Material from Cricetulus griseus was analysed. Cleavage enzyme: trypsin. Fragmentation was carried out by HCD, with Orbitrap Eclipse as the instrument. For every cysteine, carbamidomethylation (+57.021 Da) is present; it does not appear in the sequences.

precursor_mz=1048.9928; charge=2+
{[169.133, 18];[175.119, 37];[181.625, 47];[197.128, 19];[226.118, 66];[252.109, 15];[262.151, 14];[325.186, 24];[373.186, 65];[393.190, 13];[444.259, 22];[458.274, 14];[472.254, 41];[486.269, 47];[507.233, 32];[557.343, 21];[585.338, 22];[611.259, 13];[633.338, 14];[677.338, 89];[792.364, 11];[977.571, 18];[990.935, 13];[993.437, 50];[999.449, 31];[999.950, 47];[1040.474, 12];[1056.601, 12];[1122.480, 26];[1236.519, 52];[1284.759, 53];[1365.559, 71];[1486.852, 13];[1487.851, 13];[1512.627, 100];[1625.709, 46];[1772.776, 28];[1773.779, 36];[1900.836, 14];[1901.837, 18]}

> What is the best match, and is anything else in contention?
VPQFLFENESNDGINMSR (near certain)

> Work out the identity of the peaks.
1512.63 [y(13)], 677.34 [y(6)], 1365.56 [y(12)], 226.12 [internal PQ], 373.19 [internal PQF], 1236.52 [y(11)], 993.44 [y(9)], 999.95 [y(17)++ M+1], 486.27 [internal PQFL], 1625.71 [y(14)], 472.25 [b(4)], 175.12 [y(1)], 1773.78 [y(15) M+1], 507.23 [y(4)], 999.45 [y(17)++], 1772.78 [y(15)], 1122.48 [y(10)], 325.19 [b(3)], 585.34 [b(5)], 444.26 [a(4)], 557.34 [a(5)], 197.13 [b(2)], 1901.84 [y(16) M+1], 169.13 [a(2)], 1900.84 [y(16)], 262.15 [y(2)], 633.34 [internal PQFLF], 393.19 [y(3)], 990.94 [y(17)-NH3++], 1040.47 [precursor-NH3++], 792.36 [y(7)]

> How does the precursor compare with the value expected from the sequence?
Expected m/z 1048.9889; deviation +3.7 ppm.